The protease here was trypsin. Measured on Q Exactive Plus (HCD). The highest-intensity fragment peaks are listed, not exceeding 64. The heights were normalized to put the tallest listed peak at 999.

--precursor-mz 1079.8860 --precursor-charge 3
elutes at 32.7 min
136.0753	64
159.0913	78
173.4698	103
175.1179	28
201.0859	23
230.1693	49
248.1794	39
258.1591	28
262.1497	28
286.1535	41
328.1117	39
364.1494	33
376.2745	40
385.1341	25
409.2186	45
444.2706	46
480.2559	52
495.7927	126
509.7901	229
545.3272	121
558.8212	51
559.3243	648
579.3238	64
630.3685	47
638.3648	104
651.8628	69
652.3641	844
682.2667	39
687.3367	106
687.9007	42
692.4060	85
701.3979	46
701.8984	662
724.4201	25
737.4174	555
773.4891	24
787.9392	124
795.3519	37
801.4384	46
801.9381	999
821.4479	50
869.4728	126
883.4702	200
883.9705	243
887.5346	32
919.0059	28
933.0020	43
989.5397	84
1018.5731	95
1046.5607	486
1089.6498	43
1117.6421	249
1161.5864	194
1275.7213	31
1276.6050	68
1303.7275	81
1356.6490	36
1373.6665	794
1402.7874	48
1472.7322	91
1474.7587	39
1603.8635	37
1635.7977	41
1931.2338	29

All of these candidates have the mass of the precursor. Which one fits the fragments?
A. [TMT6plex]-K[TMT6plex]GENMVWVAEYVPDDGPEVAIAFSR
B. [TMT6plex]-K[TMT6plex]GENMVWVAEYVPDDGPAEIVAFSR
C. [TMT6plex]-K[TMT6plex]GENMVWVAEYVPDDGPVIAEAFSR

Select B ([TMT6plex]-K[TMT6plex]GENMVWVAEYVPDDGPAEIVAFSR). Ion types: b and y; matched: 27 for A, 30 for B and 27 for C.

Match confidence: 0.99
Labelled peaks:
mz,ion
175.12,y(1)
262.15,y(2)
409.22,y(3)
480.26,y(4)
579.32,y(5)
692.41,y(6)
821.45,y(7)
989.54,y(9)
1046.56,y(10)
1161.59,y(11)
1276.61,y(12)
1373.67,y(13)
687.34,y(13)++
1472.73,y(14)
1635.80,y(15)
773.49,b(3)
887.53,b(4)
444.27,b(4)++
1018.57,b(5)
509.79,b(5)++
1117.64,b(6)
559.32,b(6)++
1303.73,b(7)
652.36,b(7)++
1402.79,b(8)
701.90,b(8)++
737.42,b(9)++
801.94,b(10)++
883.47,b(11)++
933.00,b(12)++
1356.65,y(13)-NH3
1089.65,a(6)
1275.72,a(7)
201.09,int AE
258.16,int VW-CO
286.15,int VW
328.11,int PDD
364.15,int AEY
385.13,int PDDG
136.08,immonium Y
159.09,immonium W
230.17,intact tag
883.97,b(11)++ isotope